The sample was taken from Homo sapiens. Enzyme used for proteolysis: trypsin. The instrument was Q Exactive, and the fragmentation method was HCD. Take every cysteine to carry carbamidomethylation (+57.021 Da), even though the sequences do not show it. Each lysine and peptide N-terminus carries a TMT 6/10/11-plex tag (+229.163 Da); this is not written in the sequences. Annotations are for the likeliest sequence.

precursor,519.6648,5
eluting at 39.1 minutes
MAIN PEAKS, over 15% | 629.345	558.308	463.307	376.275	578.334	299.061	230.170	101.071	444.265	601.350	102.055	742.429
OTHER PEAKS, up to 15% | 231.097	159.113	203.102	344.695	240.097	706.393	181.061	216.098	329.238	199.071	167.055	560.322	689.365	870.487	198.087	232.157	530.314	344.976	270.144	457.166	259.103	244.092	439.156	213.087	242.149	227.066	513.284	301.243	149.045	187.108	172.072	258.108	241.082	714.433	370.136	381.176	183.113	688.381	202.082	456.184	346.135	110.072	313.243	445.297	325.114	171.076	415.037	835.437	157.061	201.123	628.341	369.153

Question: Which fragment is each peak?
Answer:
* 376.28 = y1 +K
* 463.31 = y2 +S
* 232.16 = y2^2+
* 578.33 = y3 +D
* 706.39 = y4 +Q
* 835.44 = y5 +E
* 329.24 = b1 +V
* 444.27 = b2 +D
* 558.31 = b3 +N
* 629.35 = b4 +A
* 742.43 = b5 +L
* 870.49 = b6 +Q
* 445.30 = y2-H2O
* 560.32 = y3-H2O
* 688.38 = y4-H2O
* 689.37 = y4-NH3
* 344.70 = y4-H2O^2+
* 301.24 = a1
* 530.31 = a3
* 601.35 = a4
* 714.43 = a5
* 159.11 = int. SV-CO
* 172.07 = int. GN
* 183.11 = int. VT-H2O
* 187.11 = int. SV
* 198.09 = int. QS-H2O
* 201.12 = int. VT
* 202.08 = int. NS
* 203.10 = int. TE-CO
* 213.09 = int. TE-H2O
* 216.10 = int. QS
* 231.10 = int. TE
* 240.10 = int. QE-H2O
* 242.15 = int. LQ
* 244.09 = int. QD
* 258.11 = int. QE
* 259.10 = int. SGN
* 346.14 = int. SGNS
* 101.07 = immonium Q
* 102.06 = immonium E
* 230.17 = whole tag

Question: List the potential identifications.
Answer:
- VDNALQSGNSQESVTEQDSK 99%

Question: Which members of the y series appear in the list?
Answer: y1, y2, y3, y4 and y5.